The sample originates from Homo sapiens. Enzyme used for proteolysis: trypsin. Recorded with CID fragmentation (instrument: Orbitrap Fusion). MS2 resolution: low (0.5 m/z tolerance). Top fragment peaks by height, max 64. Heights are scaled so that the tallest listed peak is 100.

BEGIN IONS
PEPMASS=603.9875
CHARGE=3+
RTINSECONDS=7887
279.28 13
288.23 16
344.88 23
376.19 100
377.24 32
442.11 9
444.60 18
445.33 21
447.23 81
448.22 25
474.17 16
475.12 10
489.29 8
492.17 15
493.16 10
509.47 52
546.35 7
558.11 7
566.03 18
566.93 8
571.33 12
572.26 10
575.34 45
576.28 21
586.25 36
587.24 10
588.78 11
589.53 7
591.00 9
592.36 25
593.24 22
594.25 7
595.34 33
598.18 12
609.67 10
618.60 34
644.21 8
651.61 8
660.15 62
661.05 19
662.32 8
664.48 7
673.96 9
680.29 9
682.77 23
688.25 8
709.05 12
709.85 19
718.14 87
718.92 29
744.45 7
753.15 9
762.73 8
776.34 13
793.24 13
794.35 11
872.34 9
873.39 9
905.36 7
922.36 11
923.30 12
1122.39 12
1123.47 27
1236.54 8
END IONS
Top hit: SSMSVTSLEAELQAK(+229.16), high
PTMs: a TMT 6/10/11-plex tag on K15; Theoretical neutral mass: 1808.9393 Da; Error: +0.8 ppm; Cleavages seen: 10 of 14; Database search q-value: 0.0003; Precursor neutral mass: 1808.941 Da; Order not fixed by the main ion series: S1-M3, T6-S7, A10-E11
Ion assignments: [(344.88, "y4(2+)"), (376.19, "y1"), (377.24, "y1 13C"), (447.23, "y2"), (448.22, "y2 13C"), (474.17, "b5-H2O"), (492.17, "b5"), (509.47, "y7(2+)"), (566.03, "y8(2+)"), (575.34, "y3"), (576.28, "y3 13C"), (598.18, "p-H2O(3+)"), (618.60, "b12(2+)"), (660.15, "y10(2+)"), (680.29, "b7"), (682.77, "b13(2+)"), (688.25, "y4"), (709.85, "y11(2+)"), (718.14, "b14(2+)"), (753.15, "y12(2+)"), (793.24, "b8"), (922.36, "b9"), (1122.39, "b11")]